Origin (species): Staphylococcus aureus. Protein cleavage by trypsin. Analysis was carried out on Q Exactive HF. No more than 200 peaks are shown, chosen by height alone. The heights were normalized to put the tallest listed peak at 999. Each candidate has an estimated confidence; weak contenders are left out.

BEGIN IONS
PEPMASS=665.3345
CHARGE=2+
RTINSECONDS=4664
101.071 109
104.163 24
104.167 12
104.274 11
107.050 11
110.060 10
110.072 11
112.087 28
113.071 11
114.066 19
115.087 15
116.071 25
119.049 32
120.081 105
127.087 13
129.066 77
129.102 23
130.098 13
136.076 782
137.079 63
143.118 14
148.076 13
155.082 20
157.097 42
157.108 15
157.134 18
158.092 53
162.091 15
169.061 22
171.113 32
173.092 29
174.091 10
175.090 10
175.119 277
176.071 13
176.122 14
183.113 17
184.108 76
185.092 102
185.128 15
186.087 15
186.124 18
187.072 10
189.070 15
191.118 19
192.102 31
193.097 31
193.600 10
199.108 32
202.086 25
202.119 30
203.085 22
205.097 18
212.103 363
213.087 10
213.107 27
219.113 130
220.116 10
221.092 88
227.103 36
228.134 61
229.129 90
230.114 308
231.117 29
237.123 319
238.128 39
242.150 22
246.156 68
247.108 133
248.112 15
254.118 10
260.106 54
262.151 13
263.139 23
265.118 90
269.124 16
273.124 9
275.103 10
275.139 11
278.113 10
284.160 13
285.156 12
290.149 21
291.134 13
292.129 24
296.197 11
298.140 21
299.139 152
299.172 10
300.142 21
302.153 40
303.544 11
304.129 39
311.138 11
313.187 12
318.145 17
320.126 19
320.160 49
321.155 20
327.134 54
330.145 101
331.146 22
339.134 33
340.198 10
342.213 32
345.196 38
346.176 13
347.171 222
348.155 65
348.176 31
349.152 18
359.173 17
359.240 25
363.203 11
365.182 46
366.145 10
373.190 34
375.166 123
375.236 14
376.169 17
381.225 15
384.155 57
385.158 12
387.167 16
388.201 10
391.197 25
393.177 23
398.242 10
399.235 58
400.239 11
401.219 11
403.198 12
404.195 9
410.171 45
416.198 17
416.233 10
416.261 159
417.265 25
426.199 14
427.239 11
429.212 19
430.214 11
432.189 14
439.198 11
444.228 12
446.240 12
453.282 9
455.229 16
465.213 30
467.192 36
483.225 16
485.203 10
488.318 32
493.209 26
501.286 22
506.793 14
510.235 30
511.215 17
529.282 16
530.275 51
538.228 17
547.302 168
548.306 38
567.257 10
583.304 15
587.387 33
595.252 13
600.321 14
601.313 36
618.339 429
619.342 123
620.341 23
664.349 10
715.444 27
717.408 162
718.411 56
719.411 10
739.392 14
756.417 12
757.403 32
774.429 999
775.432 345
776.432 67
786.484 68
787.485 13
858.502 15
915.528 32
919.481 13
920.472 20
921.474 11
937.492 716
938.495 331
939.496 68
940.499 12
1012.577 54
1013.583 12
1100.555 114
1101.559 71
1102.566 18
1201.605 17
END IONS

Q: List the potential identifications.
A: {"GATYYGVAMGLAR": "99%"}

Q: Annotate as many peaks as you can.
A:
mz,ion
175.12,y1
246.16,y2
359.24,y3
416.26,y4
547.30,y5
618.34,y6
717.41,y7
774.43,y8
937.49,y9
1100.56,y10
1201.61,y11
129.07,b2
230.11,b3
393.18,b4
157.11,y1-H2O
158.09,y1-NH3
229.13,y2-NH3
342.21,y3-NH3
399.24,y4-NH3
530.28,y5-NH3
757.40,y8-NH3
920.47,y9-NH3
212.10,b3-H2O
375.17,b4-H2O
538.23,b5-H2O
595.25,b6-H2O
101.07,a2
202.12,a3
365.18,a4
129.10,int. GV-CO
143.12,int. VA-CO
155.08,int. AT-H2O
157.10,int. GV
157.13,int. LA-CO
171.11,int. VA
173.09,int. AT
175.09,int. AM-CO
185.13,int. LA
189.07,int. MG
193.10,int. YG-CO
203.09,int. AM
221.09,int. YG
228.13,int. GVA
237.12,int. TY-CO
242.15,int. GLA
247.11,int. TY-H2O
260.11,int. AMG
265.12,int. TY
299.14,int. YY-CO
302.15,int. VAM
320.16,int. YGV
327.13,int. YY
359.17,int. GVAM
373.19,int. AMGL
384.16,int. YYG
391.20,int. YGVA
483.23,int. YYGV
485.20,int. TYYG
112.09,imm R-NH3
136.08,imm Y
137.08,imm Y isotope
176.12,y1 isotope
213.11,b3-H2O isotope
231.12,b3 isotope
238.13,int. TY-CO isotope
248.11,int. TY-H2O isotope
300.14,int. YY-CO isotope
376.17,b4-H2O isotope
385.16,int. YYG isotope
400.24,y4-NH3 isotope
417.27,y4 isotope
548.31,y5 isotope
619.34,y6 isotope
620.34,y6 2nd isotope
718.41,y7 isotope
719.41,y7 2nd isotope
775.43,y8 isotope
776.43,y8 2nd isotope
921.47,y9-NH3 isotope
938.50,y9 isotope
939.50,y9 2nd isotope
940.50,y9 3rd isotope
1101.56,y10 isotope
1102.57,y10 2nd isotope

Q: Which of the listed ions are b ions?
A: b2, b3 and b4.

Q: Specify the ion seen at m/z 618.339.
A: The ion y6 gives the peak at m/z 618.339; it corresponds to the last 6 residues (AMGLAR), charge 1+.

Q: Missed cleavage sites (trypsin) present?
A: No missed cleavages.